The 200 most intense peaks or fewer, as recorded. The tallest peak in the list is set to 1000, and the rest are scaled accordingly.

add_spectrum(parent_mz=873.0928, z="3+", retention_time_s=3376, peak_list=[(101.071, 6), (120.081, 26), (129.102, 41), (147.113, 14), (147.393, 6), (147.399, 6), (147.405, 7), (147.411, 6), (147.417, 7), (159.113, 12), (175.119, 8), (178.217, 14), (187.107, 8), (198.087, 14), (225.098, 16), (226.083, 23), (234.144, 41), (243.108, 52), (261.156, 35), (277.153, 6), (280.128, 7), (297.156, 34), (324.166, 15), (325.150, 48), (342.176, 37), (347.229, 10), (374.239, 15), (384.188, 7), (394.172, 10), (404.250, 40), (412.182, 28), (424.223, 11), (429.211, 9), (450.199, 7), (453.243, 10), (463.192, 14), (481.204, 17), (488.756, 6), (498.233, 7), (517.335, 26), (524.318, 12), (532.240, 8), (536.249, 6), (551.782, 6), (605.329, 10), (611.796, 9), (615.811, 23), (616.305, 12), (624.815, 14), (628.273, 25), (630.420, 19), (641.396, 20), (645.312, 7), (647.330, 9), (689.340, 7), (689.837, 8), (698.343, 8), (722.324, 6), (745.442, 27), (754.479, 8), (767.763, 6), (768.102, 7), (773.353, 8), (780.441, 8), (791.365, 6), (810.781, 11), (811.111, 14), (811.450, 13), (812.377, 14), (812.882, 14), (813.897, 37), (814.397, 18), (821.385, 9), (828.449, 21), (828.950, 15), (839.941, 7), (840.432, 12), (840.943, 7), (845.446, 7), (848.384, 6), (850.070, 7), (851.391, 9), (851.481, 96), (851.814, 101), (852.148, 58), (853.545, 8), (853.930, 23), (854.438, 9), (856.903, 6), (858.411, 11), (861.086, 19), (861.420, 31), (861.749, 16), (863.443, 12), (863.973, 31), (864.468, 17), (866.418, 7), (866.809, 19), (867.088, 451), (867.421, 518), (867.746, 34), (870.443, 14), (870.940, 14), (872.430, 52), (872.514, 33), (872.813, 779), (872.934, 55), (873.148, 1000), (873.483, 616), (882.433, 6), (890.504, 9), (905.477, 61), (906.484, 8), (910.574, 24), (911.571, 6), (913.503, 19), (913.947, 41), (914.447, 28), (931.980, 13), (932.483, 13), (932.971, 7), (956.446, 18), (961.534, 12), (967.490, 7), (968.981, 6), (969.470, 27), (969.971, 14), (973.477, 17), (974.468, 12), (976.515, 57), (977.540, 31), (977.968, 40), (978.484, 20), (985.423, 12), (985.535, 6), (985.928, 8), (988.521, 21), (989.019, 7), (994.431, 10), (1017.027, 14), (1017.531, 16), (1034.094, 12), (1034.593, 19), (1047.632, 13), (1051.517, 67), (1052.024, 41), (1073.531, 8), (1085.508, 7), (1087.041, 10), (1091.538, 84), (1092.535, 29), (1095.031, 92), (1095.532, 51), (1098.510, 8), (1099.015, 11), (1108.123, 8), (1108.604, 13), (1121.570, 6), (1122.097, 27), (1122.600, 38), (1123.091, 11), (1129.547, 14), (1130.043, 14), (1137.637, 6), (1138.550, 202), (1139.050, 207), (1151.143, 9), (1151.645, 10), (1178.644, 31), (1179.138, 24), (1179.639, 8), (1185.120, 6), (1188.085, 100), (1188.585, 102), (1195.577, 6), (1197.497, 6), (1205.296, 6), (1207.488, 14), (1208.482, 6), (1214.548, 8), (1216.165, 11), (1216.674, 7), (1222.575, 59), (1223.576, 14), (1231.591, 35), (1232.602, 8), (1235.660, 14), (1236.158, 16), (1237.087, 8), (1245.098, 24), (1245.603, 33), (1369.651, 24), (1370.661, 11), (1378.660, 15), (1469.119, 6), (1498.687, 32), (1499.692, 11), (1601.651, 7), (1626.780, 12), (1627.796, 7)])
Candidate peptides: {"QNVSSFQSLKEFMDAC[+57.0215]DILGLSK": "99%"}
Modifications: carbamidomethylation on C16
Theoretical neutral mass: 2616.2564 Da
Mass error: +0.1 ppm
Share of listed intensity explained: 45%
Bond coverage: 21 of 22
Residues the ladder does not order: F6-Q7
Peak identities:
* 147.113 = y1
* 234.144 = y2
* 347.229 = y3
* 404.250 = y4
* 517.335 = y5
* 630.420 = y6
* 745.442 = y7
* 905.477 = y8
* 453.243 = y8++
* 976.515 = y9
* 488.756 = y9++
* 1091.538 = y10
* 1222.575 = y11
* 611.796 = y11++
* 1369.651 = y12
* 1498.687 = y13
* 1626.780 = y14
* 813.897 = y14++
* 870.443 = y15++
* 913.947 = y16++
* 1051.517 = y18++
* 1095.031 = y19++
* 1138.550 = y20++
* 1188.085 = y21++
* 1245.098 = y22++
* 243.108 = b2
* 342.176 = b3
* 429.211 = b4
* 791.365 = b7
* 624.815 = b11++
* 698.343 = b12++
* 821.385 = b14++
* 856.903 = b15++
* 994.431 = b17++
* 129.102 = y1-H2O
* 1073.531 = y10-H2O
* 968.981 = y17-H2O++
* 969.470 = y17-NH3++
* 1129.547 = y20-H2O++
* 225.098 = b2-H2O
* 226.083 = b2-NH3
* 324.166 = b3-H2O
* 325.150 = b3-NH3
* 412.182 = b4-NH3
* 498.233 = b5-H2O
* 773.353 = b7-H2O
* 973.477 = b9-H2O
* 974.468 = b9-NH3
* 551.782 = b10-NH3++
* 1231.591 = b11-NH3
* 615.811 = b11-H2O++
* 616.305 = b11-NH3++
* 1378.660 = b12-NH3
* 689.340 = b12-H2O++
* 689.837 = b12-NH3++
* 812.377 = b14-H2O++
* 848.384 = b15-NH3++
* 985.423 = b17-H2O++
* 1098.510 = b19-H2O++
* 101.071 = a1
* 867.088 = precursor-H2O+++
* 159.113 = int. VS-CO
* 187.107 = int. VS
* 450.199 = int. SSFQ
* 120.081 = F immonium
* 812.882 = b14-H2O++ iso1
* 814.397 = y14++ iso1
* 867.421 = precursor-H2O+++ iso1
* 870.940 = y15++ iso1
* 906.484 = y8 iso1
* 914.447 = y16++ iso1
* 969.971 = y17-NH3++ iso1
* 985.928 = b17-H2O++ iso1
* 1052.024 = y18++ iso1
* 1092.535 = y10 iso1
* 1095.532 = y19++ iso1
* 1099.015 = b19-H2O++ iso1
* 1130.043 = y20-H2O++ iso1
* 1139.050 = y20++ iso1
* 1188.585 = y21++ iso1
* 1223.576 = y11 iso1
* 1232.602 = b11-NH3 iso1
* 1245.603 = y22++ iso1
* 1370.661 = y12 iso1
* 1499.692 = y13 iso1
* 1627.796 = y14 iso1

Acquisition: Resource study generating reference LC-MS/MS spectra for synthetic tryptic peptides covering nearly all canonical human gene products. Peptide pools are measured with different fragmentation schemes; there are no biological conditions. The sample: run type: standard. The fragmentation method was HCD. Origin: chemical peptide synthesis.